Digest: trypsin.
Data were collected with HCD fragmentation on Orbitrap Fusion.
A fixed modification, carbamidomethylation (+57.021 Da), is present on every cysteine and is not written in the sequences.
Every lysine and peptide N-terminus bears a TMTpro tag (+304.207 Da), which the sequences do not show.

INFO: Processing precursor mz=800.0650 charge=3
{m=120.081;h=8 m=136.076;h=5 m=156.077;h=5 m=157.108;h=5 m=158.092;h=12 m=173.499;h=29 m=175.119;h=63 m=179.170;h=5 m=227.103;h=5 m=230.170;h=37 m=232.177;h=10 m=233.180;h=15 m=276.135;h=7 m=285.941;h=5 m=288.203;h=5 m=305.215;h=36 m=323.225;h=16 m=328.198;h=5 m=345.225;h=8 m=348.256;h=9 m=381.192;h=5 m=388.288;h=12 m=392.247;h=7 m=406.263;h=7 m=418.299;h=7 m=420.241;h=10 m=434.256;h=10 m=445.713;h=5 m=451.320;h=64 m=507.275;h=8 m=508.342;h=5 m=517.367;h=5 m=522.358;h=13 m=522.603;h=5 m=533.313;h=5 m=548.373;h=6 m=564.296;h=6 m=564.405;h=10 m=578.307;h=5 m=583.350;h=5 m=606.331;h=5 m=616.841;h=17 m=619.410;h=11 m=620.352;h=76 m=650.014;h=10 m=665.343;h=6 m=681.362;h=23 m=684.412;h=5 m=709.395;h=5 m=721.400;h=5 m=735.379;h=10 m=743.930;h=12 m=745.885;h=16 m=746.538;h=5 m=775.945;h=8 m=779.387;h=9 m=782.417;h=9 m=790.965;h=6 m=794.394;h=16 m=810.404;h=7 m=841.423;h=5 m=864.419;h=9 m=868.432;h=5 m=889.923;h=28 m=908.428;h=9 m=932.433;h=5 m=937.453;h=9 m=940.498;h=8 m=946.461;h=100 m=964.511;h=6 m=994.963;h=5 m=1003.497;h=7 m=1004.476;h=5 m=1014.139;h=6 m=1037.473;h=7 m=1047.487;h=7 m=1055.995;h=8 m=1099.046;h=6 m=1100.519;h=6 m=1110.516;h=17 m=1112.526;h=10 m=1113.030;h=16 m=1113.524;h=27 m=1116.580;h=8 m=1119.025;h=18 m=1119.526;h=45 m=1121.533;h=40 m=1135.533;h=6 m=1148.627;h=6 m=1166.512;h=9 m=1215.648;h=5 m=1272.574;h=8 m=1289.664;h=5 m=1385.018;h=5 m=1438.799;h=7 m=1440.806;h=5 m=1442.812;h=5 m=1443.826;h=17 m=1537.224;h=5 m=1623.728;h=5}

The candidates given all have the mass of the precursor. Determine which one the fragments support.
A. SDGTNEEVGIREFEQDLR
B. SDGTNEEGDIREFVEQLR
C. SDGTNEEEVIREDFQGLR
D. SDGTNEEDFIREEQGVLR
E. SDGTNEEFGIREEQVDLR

Choose C, SDGTNEEEVIREDFQGLR. b and y ions matched to peaks: 15 for A, 15 for B, 21 for C, 15 for D and 15 for E.

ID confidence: 99%
Labelled peaks: 120.081 is immonium F, 157.108 is y1-H2O, 158.092 is y1-NH3, 175.119 is y1, 276.135 is internal-FQ, 288.203 is y2, 305.215 is cleaved tag, 328.198 is y3-NH3, 345.225 is y3, 392.247 is b1, 507.275 is b2, 564.296 is b3, 616.841 is y10²⁺, 620.352 is y5, 665.343 is b4, 681.362 is y11²⁺, 735.379 is y6, 745.885 is y12²⁺, 779.387 is b5, 794.394 is parent-NH3³⁺, 810.404 is y13²⁺, 864.419 is y7, 889.923 is b13²⁺, 908.428 is b6, 937.453 is y16-H2O²⁺, 946.461 is y16²⁺, 994.963 is y17-H2O²⁺, 1003.497 is y8-NH3, 1037.473 is b7, 1047.487 is b16-NH3²⁺, 1055.995 is b16²⁺, 1116.580 is y9-NH3, 1166.512 is b8, 1215.648 is y10-NH3